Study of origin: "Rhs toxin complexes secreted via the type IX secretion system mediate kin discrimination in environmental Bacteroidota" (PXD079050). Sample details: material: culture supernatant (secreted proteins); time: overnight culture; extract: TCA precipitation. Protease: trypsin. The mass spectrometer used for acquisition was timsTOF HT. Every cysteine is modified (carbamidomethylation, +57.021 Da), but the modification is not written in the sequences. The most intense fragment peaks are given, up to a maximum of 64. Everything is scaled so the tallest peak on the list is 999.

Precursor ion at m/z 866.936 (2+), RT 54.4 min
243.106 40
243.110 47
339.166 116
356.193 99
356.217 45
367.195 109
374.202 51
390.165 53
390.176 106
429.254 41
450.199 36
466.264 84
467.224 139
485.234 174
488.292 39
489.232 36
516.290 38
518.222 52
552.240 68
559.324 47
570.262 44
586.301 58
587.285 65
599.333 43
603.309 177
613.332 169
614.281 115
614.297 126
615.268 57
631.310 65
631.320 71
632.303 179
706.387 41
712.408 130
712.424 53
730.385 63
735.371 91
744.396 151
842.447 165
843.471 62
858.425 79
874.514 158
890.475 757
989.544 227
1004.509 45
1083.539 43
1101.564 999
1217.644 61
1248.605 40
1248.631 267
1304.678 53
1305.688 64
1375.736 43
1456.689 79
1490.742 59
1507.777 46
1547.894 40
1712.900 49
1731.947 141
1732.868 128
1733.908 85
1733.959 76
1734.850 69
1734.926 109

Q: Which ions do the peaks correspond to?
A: y3 +YGK at 367.195 | y4 +V at 466.264 | y5 +F at 613.332 | y6 +V at 712.408 | y8 +YE at 1004.509 | y9 +P at 1101.564 | y10 +F at 1248.631 | y12 +NQ at 1490.742 | b4 at 485.234 | b5 +F at 632.303 | y9-H2O at 1083.539 | b3-H2O at 339.166 | b4-H2O at 467.224 | b5-H2O at 614.297 | b5-NH3 at 615.268 | prec-NH3(2+) at 858.425 | prec at 1732.868 | int(LNQ) at 356.193 | int(PYE) at 390.165 | int(NQF) at 390.176 | int(PYEV) at 489.232 | int(PYEVFV) at 735.371

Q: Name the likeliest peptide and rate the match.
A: {"ELNQFPYEVFVYGK": "99%"}